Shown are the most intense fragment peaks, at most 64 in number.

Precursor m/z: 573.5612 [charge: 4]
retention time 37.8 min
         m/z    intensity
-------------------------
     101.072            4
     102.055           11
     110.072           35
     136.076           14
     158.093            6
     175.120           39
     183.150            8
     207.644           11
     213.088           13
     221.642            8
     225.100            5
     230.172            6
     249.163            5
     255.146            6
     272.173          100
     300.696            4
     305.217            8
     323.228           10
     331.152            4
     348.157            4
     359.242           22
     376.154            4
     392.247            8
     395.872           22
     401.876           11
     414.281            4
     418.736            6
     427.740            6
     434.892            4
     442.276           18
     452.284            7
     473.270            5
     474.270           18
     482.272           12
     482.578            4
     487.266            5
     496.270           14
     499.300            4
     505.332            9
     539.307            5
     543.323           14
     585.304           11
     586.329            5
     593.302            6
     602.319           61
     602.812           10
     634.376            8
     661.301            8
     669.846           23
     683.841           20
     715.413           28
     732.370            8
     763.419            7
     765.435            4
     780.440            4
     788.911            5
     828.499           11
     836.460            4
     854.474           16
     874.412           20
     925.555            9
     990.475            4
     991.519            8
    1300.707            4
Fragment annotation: 175.120 = y1+, 110.072 = immonium H, 715.413 = y6+, 359.242 = y3+, 683.841 = b9++, 474.270 = y4+, 442.276 = b1+, 854.474 = b5+, 496.270 = b6++, 136.076 = immonium Y, 543.323 = b2+, 213.088 = internal PD, 585.304 = y5-NH3+, 828.499 = y7+, 401.876 = b8+++, 925.555 = y8+, 221.642 = b1++, 732.370 = b10++, 661.301 = internal PVDHPD, 305.217 = intact tag, 158.093 = y1-NH3+, 418.736 = b5-H2O++, 427.740 = b5++, 593.302 = b8-H2O++, 788.911 = b11++, 487.266 = b6-H2O++, 376.154 = internal PDY, 101.072 = immonium Q, 836.460 = b5-H2O+, 414.281 = a1+, 1300.707 = y11+
Proposed sequence: [TMTpro]-HTPVDHPDYPLLQDALR [99%]
Intensity explained: 48%
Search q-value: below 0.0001
Protein: Active breakpoint cluster region-related protein (Abr, Q5SSL4)
Position in protein: 256-272
Taxon: Mus musculus
Observed mass: 2290.216 Da
Residues the ladder does not order: P3-D5, P7-D8, L12-Q13, A15-L16

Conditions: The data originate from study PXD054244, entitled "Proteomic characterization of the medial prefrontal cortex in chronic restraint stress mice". The sample is from Mus musculus. The sample: material: medial prefrontal cortex. Proteolysis: trypsin. Data were collected on Orbitrap Fusion Lumos.